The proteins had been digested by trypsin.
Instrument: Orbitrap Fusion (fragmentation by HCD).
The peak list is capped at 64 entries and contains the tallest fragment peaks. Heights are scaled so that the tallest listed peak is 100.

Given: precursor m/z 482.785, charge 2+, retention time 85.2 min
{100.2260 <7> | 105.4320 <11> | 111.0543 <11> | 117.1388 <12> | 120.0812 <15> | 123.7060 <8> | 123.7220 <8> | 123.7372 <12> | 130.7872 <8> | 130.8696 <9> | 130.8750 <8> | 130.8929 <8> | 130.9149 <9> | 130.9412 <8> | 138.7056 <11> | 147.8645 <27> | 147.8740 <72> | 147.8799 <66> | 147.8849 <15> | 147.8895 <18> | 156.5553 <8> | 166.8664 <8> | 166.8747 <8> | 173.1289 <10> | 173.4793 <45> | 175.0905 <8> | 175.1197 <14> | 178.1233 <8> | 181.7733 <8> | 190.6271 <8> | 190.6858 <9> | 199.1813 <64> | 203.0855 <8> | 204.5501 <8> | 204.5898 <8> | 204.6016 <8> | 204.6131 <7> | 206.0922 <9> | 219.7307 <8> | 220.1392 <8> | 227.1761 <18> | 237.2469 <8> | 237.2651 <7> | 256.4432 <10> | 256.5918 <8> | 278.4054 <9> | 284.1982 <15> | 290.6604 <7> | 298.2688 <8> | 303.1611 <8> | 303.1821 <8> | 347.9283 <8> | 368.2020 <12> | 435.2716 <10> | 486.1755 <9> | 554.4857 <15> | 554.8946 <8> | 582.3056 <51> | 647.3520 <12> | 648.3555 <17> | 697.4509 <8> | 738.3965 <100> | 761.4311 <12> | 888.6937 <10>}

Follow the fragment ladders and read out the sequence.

The 2+ precursor ion, m/z 482.785, has neutral mass 963.555 Da.

In the y series, reading runs from the C-terminus and begins at water plus a proton (19.018):
y1 175.1197: +156.1019 = R
y(n) 582.3056: +407.1859 = a gap that this step does not resolve
y(n) 738.3965: +156.0909 = tentatively R, or G + V, order unknown
End of the y ladder to MH+: 226.17 = a gap consistent with L/I + L/I

Reading from the N-terminal end, the b series starts at a proton (1.007):
b2 227.1761: +226.1688 = a gap consistent with L/I + L/I
b3 284.1982: +57.0221 = G

From b 284.1982, y 582.3056 and the neutral mass: 99.07 = V

Sequence with mass gaps: {226.1688}GV{407.1859}R.

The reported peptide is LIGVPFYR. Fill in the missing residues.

The gap of 226.1688 is LI, calculated 226.168.
The gap of 407.1859 is PFY, calculated 407.185.
The whole peptide comes to 963.554 Da, against 963.555 measured.

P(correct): 95%
Peak identities: imm(F) 120.0812, y1 175.1197, a2 199.1813, b2 227.1761, b3 284.1982, y4 582.3056, y6 738.3965